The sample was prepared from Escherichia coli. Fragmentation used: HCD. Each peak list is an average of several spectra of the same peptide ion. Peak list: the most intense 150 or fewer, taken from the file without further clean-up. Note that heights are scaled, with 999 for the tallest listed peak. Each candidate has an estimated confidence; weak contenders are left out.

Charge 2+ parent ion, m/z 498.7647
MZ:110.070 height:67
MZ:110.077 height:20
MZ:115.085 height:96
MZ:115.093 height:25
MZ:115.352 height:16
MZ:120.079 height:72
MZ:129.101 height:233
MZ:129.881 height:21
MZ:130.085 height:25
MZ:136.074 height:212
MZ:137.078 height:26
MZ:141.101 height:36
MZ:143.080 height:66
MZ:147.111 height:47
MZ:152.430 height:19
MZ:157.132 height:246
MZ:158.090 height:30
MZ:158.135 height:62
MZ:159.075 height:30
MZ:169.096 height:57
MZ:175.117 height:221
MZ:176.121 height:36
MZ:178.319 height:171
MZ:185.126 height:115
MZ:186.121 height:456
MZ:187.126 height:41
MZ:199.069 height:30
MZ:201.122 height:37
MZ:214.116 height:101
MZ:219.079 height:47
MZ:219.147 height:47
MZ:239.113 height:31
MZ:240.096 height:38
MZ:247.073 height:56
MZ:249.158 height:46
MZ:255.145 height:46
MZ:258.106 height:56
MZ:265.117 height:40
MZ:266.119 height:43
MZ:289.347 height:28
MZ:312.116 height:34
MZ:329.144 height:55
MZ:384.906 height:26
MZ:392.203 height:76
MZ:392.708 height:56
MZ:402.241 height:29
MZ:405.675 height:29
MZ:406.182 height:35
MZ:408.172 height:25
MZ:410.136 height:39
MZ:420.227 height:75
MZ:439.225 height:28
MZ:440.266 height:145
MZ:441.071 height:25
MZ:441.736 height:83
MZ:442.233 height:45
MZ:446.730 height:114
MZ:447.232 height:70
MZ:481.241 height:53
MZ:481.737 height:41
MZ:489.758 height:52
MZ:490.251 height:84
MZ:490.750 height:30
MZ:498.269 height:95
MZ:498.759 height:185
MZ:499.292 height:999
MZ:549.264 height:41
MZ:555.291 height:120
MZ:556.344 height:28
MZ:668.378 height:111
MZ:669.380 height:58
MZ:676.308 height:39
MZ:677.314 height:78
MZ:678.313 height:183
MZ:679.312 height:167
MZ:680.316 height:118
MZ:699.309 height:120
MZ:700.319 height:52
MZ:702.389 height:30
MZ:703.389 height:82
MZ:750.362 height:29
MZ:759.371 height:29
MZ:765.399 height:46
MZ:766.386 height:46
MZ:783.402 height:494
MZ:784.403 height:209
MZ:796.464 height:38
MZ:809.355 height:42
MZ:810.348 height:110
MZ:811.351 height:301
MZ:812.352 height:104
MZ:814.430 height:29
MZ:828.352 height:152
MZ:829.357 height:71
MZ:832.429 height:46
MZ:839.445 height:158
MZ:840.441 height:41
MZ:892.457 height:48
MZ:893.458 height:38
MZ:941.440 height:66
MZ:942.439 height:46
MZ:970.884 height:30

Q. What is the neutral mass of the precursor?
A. Using (m/z − 1.00728) × 2, the mass is 995.515 Da.

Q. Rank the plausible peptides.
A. NVDIDHKR
P(correct): 99%
Other contenders: none

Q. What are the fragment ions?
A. 783.402 y6, 186.121 a2, 175.117 y1, 784.403 y6 isotope, 498.759 precursor++, 440.266 y3, 555.291 y4, 668.378 y5, 214.116 b2, 490.251 precursor-NH3++, 441.736 y7++, 392.203 y6++, 110.070 imm(H), 669.380 y5 isotope, 392.708 y6++ isotope, 329.144 b3, 489.758 precursor-H2O++, 765.399 y6-H2O, 442.233 y7++ isotope, 187.126 a2 isotope, 176.121 y1 isotope, 312.116 b3-NH3, 490.750 precursor-NH3++ isotope, 158.090 y1-NH3

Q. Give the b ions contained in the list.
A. b2 and b3.

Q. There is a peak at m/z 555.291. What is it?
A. At m/z 555.291 the ion is y4, which denotes the last 4 residues (DHKR), charge 1+.

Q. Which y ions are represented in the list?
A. y1, y3, y4, y5, y6 and y7.

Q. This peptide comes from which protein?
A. Protein YgiW (ygiW, P0ADU5), residues 86 to 93.